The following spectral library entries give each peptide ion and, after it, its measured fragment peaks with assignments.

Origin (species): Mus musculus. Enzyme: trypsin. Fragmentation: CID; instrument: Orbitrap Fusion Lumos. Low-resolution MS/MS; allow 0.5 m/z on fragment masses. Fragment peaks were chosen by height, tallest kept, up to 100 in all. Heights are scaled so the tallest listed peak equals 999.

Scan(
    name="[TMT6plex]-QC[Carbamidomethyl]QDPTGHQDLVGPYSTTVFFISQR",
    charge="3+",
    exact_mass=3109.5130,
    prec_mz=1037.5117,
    ions={303.17: (47, "y2"), 376.77: 80, 464.47: 88, 503.29: (83, "y4"), 563.24: 49, 577.46: (209, "b8++"), 585.75: 57, 636.24: 99, 641.19: (257, "b9++"), 646.34: (61, "b3"), 649.90: 72, 690.01: 87, 696.14: 58, 698.87: (773, "b10++"), 741.30: 64, 749.33: 82, 755.27: (595, "b11++"), 760.30: 68, 761.30: (552, "b4"), 762.67: 51, 776.53: 56, 781.92: 64, 790.60: 51, 791.34: 146, 797.26: 243, 804.76: (787, "b12++"), 805.62: 71, 819.45: 56, 833.40: (319, "b13++"), 848.29: 55, 872.85: 46, 896.87: 77, 899.80: 76, 946.17: 101, 949.59: 46, 951.59: 152, 958.77: 113, 959.90: 82, 960.51: 74, 961.32: 57, 963.57: (101, "b15++"), 966.22: 83, 971.85: 116, 993.15: 84, 993.95: 63, 998.33: 191, 999.73: 46, 1001.36: 75, 1004.41: 49, 1006.91: (148, "b16++"), 1011.22: 119, 1015.25: 101, 1016.21: 169, 1017.24: 99, 1017.87: 69, 1018.74: 53, 1019.48: 94, 1020.49: 65, 1021.48: 70, 1023.89: 51, 1025.80: 73, 1029.14: 51, 1065.03: 84, 1076.49: (49, "y19++"), 1080.79: 51, 1081.40: 72, 1089.09: 45, 1090.10: 78, 1098.37: 103, 1099.53: 104, 1108.06: (66, "b18++"), 1138.77: 98, 1140.19: 117, 1148.49: (93, "b19-H2O++"), 1157.54: (151, "b19++"), 1164.36: 153, 1167.42: 52, 1168.47: 54, 1175.82: (343, "y21++"), 1185.43: 67, 1196.05: 61, 1214.38: 56, 1230.34: 50, 1244.62: 48, 1304.84: (104, "b21++"), 1310.67: 75, 1319.56: 72, 1359.07: 49, 1361.27: (132, "b22++"), 1383.73: 60, 1409.89: 50, 1445.77: (185, "y12"), 1446.64: (141, "y12 M+1"), 1481.94: 53, 1502.80: (999, "y13"), 1503.75: (359, "y13 M+1"), 1601.86: (226, "y14"), 1602.73: (75, "y14 M+1"), 1610.22: 58, 1714.90: (72, "y15")}
)
Est. probability: 0.99

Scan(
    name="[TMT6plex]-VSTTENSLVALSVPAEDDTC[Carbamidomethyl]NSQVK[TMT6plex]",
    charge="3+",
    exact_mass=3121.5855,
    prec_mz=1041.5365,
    ions={376.24: (238, "y1"), 465.97: 190, 475.09: (212, "y2 or b7++"), 476.10: 75, 522.69: 319, 523.54: 121, 531.62: 260, 572.11: 80, 580.80: (513, "b9++"), 581.42: 322, 607.52: 111, 616.01: 261, 616.73: 594, 617.45: 221, 622.03: 48, 659.11: 97, 664.88: 66, 672.70: 126, 673.34: 290, 674.10: 103, 690.37: (55, "y4"), 707.66: (490, "b12-H2O++"), 708.42: 190, 716.29: (58, "b12++"), 717.05: 114, 747.18: 81, 748.29: 63, 756.93: (416, "b13-H2O++"), 757.74: 496, 788.42: 230, 789.34: 67, 797.16: (750, "y12++"), 798.08: 405, 804.46: (91, "y5"), 835.46: 60, 846.39: (97, "y13++"), 847.33: 103, 890.10: (146, "y14++"), 890.89: 91, 930.39: (84, "b7-H2O"), 931.38: 52, 947.15: 127, 948.06: 55, 949.04: 135, 965.30: 65, 974.35: 48, 982.61: 126, 1009.38: 56, 1019.29: 62, 1020.28: 56, 1025.23: 48, 1029.60: (124, "b18++"), 1031.00: 55, 1061.44: (97, "b8"), 1062.55: (82, "b8 M+1"), 1118.29: 50, 1160.46: (155, "b9 or b20++"), 1161.53: 174, 1162.49: 101, 1181.54: 68, 1210.45: 93, 1217.38: (73, "b21++"), 1218.26: 157, 1231.56: (97, "b10"), 1232.49: 117, 1233.51: 62, 1261.73: 81, 1295.29: 102, 1296.40: 71, 1297.62: 48, 1317.47: 54, 1344.74: (191, "b11"), 1345.72: 210, 1346.64: 55, 1366.01: 54, 1366.95: 48, 1375.34: 835, 1404.80: 59, 1425.66: 85, 1431.93: (84, "b12"), 1432.80: 142, 1433.83: 80, 1512.99: 246, 1513.98: 320, 1514.93: 188, 1516.53: 67, 1530.93: (144, "b13"), 1531.98: 280, 1533.05: 346, 1561.64: 47, 1574.64: (48, "y12-H2O"), 1575.79: 103, 1576.83: 199, 1577.83: 110, 1592.82: (424, "y12"), 1593.82: 999, 1594.86: 782, 1596.21: 153, 1694.10: 47, 1779.23: 63}
)
Est. probability: 0.99

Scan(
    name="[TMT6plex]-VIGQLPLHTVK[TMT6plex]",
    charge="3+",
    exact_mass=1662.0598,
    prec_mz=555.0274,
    ions={230.10: 19, 301.12: 11, 329.27: 12, 348.30: (84, "y4-H2O++"), 357.20: (53, "y4++"), 376.26: (65, "y1"), 415.71: 12, 419.37: 17, 442.31: 14, 453.44: 48, 459.05: 14, 459.84: 17, 462.33: (62, "y6++"), 473.13: 34, 474.25: 11, 475.32: (103, "y2"), 476.60: 18, 478.59: 19, 483.90: 13, 501.65: 11, 505.19: 17, 509.84: 12, 510.59: 19, 511.35: 22, 512.25: 13, 516.47: 18, 519.00: (42, "y7++"), 522.33: 13, 523.20: 13, 524.28: 16, 525.37: 12, 528.07: 15, 530.30: 92, 531.81: 13, 532.47: 18, 533.23: 25, 534.09: 29, 534.70: 18, 535.95: 59, 537.13: 37, 537.99: 16, 539.45: 54, 540.37: 36, 541.05: 37, 543.10: 65, 544.40: (151, "b8++"), 545.93: 90, 547.34: 23, 548.99: (999, "p-H2O+++"), 550.23: 12, 572.42: 50, 573.44: 15, 576.31: (161, "y3"), 577.34: (17, "y3 M+1"), 580.96: 16, 584.38: 10, 585.78: 18, 586.52: 39, 594.87: (77, "b9++"), 595.86: 26, 627.31: (78, "b4"), 628.42: (11, "b4 M+1"), 630.65: 11, 635.45: 34, 636.20: 10, 644.47: 20, 658.94: 14, 667.87: (21, "y10++"), 668.65: 12, 670.49: 10, 687.07: 10, 695.46: 19, 707.31: 16, 708.21: 13, 713.43: (55, "y4"), 714.74: 18, 728.58: 11, 740.39: (153, "b5"), 741.47: (17, "b5 M+1"), 744.33: 21, 745.76: 14, 753.20: 33, 754.06: 11, 754.84: 33, 826.46: 18, 923.46: (27, "y6"), 950.48: (98, "b7"), 951.65: (24, "b7 M+1"), 960.87: 43}
)
Est. probability: 0.99

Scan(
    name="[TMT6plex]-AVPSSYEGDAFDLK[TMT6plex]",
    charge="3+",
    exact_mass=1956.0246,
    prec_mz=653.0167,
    ions={230.15: 20, 301.26: 18, 302.05: 12, 373.19: 13, 375.23: 13, 376.31: (451, "y1"), 377.26: (26, "y1 M+1"), 399.62: 20, 400.37: (240, "b2"), 401.31: (19, "b2 M+1"), 408.83: 16, 411.92: 14, 417.96: 16, 458.56: 15, 473.20: 13, 475.14: 13, 482.22: (85, "b7++"), 488.26: 18, 489.39: (234, "y2"), 490.45: (32, "y2 M+1"), 497.65: 34, 506.25: 20, 510.55: 34, 511.50: 12, 536.34: 17, 543.86: 41, 545.35: 18, 552.97: 20, 559.39: (132, "b9-H2O++"), 562.46: (27, "y8++"), 564.15: 14, 568.39: (118, "b9++"), 578.33: 128, 579.97: 16, 584.46: (26, "b4"), 586.28: 42, 587.66: 68, 594.90: (72, "b10-H2O++"), 596.28: 15, 603.04: 18, 604.03: (999, "b10++"), 605.40: 34, 609.02: 12, 614.73: 35, 617.05: 26, 618.03: 12, 620.89: 26, 623.03: 21, 625.89: 29, 628.58: 11, 630.59: 17, 631.67: 103, 635.19: 79, 636.73: 17, 638.21: 30, 639.40: 19, 641.11: 49, 642.23: 30, 643.33: 14, 643.96: (401, "y9++"), 645.49: 12, 646.85: 15, 668.43: (33, "b11-H2O++"), 671.34: (34, "b5"), 677.36: (370, "b11++"), 697.31: 11, 701.21: 12, 707.78: 11, 716.42: 15, 725.91: (38, "b12-H2O++"), 733.42: (45, "y4-H2O"), 734.84: (158, "b12++"), 736.20: 49, 751.32: (286, "y4"), 752.27: (35, "y4 M+1"), 770.51: (34, "y12-H2O++"), 777.08: 18, 779.41: 11, 782.31: 32, 790.63: 18, 791.39: (547, "b13++"), 807.19: 69, 815.16: 16, 816.37: (37, "b6-H2O"), 822.47: (28, "y5"), 834.32: (75, "b6"), 844.21: 16, 872.76: 17, 900.08: 16, 901.13: 12, 937.31: 12, 954.21: 19, 963.51: (63, "b7"), 994.47: 18, 1069.45: 73, 1135.52: (30, "b9"), 1173.60: 28, 1182.39: 27, 1206.72: (41, "b10"), 1468.72: 20}
)
Est. probability: 0.99

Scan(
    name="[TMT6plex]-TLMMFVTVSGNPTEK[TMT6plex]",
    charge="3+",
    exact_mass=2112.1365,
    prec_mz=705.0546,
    ions={343.38: 94, 352.19: (91, "y4++"), 376.32: (182, "y1"), 377.17: (37, "y1 M+1"), 437.97: 29, 459.17: 23, 472.86: 27, 477.02: 53, 481.75: 22, 505.33: (72, "y2"), 506.42: (24, "y2 M+1"), 518.34: (119, "b7-H2O++"), 518.96: 91, 527.44: (96, "b7++"), 531.03: 33, 536.22: 29, 544.32: 22, 555.60: 23, 567.30: 32, 568.07: (746, "b8-H2O++"), 568.99: 30, 575.18: (32, "b3"), 576.53: 63, 577.21: (138, "b8++"), 580.07: 42, 581.65: 25, 590.41: 22, 592.19: 29, 599.30: 34, 606.39: (62, "y3"), 611.77: 67, 613.12: 161, 613.78: 35, 616.29: 22, 619.24: 27, 620.56: (260, "b9++"), 629.00: 27, 629.65: 28, 630.40: 40, 634.25: 88, 635.15: 33, 640.02: (121, "b10-H2O++"), 641.51: 286, 643.29: 38, 655.82: 173, 659.21: 291, 661.04: 21, 667.36: 106, 670.20: 33, 673.17: 27, 676.89: 75, 677.89: 35, 683.33: 29, 684.23: 32, 685.19: 130, 686.25: 66, 687.44: 40, 693.57: 354, 694.47: 37, 696.23: 41, 697.05: 31, 722.76: 37, 723.55: 36, 755.22: 21, 758.44: 26, 761.09: (184, "y12-H2O++"), 786.16: 24, 796.67: 116, 800.48: 42, 817.24: (999, "y5"), 853.21: 48, 854.08: 22, 854.81: 875, 856.05: 40, 857.54: 25, 860.82: 59, 861.58: 30, 866.07: 21, 869.95: 51, 874.27: (91, "y6"), 875.33: 79, 878.34: 147, 879.10: 66, 898.70: 47, 899.42: 28, 923.63: 22, 940.89: 29, 941.61: 49, 943.43: 32, 944.41: 31, 952.29: 54, 953.37: 55, 961.60: (89, "y7"), 962.51: (38, "y7 M+1"), 1035.38: 47, 1054.31: 34, 1152.63: (30, "b8"), 1153.59: 40, 1411.79: 53, 1412.72: 30}
)
Est. probability: 0.99